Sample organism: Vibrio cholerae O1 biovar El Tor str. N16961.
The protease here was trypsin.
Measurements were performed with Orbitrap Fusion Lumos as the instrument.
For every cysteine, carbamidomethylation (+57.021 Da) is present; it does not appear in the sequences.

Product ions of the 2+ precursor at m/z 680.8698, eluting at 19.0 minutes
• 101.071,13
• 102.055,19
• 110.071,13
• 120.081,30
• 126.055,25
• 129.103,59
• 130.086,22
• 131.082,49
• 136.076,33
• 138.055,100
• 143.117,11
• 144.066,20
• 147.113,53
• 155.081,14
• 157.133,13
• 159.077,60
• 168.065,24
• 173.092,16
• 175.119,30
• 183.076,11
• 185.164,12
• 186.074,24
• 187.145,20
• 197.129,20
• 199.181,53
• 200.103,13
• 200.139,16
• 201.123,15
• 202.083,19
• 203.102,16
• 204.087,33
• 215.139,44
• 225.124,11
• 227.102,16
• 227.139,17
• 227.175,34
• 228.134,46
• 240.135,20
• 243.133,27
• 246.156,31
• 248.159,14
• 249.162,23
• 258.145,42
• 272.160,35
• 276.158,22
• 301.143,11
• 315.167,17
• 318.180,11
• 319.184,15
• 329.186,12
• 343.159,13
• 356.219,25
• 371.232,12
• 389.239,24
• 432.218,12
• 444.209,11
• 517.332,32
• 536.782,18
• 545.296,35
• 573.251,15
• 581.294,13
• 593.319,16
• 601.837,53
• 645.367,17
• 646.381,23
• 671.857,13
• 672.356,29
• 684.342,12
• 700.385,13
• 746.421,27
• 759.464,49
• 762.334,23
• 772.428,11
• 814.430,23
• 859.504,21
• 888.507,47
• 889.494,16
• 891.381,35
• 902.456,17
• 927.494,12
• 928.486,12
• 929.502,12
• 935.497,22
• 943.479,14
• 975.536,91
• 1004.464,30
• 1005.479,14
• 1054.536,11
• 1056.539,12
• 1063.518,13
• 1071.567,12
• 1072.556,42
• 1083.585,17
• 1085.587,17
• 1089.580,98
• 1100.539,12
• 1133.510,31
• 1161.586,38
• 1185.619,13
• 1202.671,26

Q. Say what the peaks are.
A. immonium E = 102.055 | y1-H2O = 129.103 | y1-NH3 = 130.086 | a2 = 131.082 | y1 = 147.113 | b2 = 159.077 | y2-H2O = 258.145 | b3 = 272.160 | y2 = 276.158 | int LNS = 315.167 | y3-H2O = 371.232 | y3 = 389.239 | int LNSE = 444.209 | y4 = 517.332 | y9-NH3++ = 536.782 | y9++ = 545.296 | y10-NH3++ = 593.319 | y10++ = 601.837 | y5 = 646.381 | precursor-H2O++ = 671.857 | precursor-NH3++ = 672.356 | y6 = 759.464 | y7 = 888.507 | y8 = 975.536 | y9-H2O = 1071.567 | y9-NH3 = 1072.556 | b10 = 1085.587 | y9 = 1089.580 | y10-NH3 = 1185.619 | y10 = 1202.671

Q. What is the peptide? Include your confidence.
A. SALNSELEKIEK (0.99)
Another precursor seems to contribute: LLELENTDADAR [z=2] - y1 = 175.119 | b2 = 227.175 | y2 = 246.156 | b3 = 356.219 | y4 = 432.218 | y7 = 762.334 | y8 = 891.381 | y9 = 1004.464 | y10 = 1133.510